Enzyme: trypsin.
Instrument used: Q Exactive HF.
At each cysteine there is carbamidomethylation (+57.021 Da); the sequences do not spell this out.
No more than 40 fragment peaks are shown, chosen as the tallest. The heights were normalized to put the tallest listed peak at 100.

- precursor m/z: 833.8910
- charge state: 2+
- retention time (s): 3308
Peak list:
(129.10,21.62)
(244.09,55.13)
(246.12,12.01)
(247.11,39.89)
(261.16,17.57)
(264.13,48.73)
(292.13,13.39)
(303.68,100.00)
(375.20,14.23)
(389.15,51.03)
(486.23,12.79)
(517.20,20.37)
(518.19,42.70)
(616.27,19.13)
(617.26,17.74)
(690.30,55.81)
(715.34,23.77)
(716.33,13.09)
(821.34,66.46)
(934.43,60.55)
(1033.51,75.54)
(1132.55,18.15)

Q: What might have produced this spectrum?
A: QYNEVVLMADENNK [very high, 99%]

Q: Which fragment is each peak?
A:
1033.51,y9
821.34,y7
934.43,y8
690.30,y6
244.09,int NE
389.15,b3-NH3
264.13,a2
518.19,b4-NH3
715.34,b6-H2O
129.10,y1-H2O
517.20,b4-H2O
616.27,b5-H2O
1132.55,y10
617.26,b5-NH3
261.16,y2
375.20,y3
292.13,b2
716.33,b6-NH3
486.23,y4-H2O

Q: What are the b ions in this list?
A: b2.

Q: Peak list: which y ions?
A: y2, y3, y6, y7, y8, y9 and y10.